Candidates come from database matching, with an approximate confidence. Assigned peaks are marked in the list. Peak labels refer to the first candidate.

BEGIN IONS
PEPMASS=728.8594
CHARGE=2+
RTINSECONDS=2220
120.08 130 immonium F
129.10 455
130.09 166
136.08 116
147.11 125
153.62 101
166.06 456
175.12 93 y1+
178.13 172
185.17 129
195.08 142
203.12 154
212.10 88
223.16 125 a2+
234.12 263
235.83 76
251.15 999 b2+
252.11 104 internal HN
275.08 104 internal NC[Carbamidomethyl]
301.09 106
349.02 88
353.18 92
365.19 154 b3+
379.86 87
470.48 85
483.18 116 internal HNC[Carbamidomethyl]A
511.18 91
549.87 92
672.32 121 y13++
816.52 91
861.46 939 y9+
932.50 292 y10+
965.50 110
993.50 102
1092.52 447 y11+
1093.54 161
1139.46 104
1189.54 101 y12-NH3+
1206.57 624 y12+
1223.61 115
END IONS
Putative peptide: IHNC[Carbamidomethyl]APTAAAAFGR, 90%
Formula: C62H97N21O18S
Theoretical neutral mass: 1455.7041 Da
Cleavages seen: 6 of 13
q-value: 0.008
Observed mass: 1455.704 Da
Stretches of unproven order: P6-G13

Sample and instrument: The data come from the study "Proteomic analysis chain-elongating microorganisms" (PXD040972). The sample: organism: Clostridium kluyveri-dominated enrichment culture; material: cell pellet; medium: mineral medium. The peptides result from digestion with trypsin. For these measurements the instrument was Q Exactive and fragmentation was done by HCD.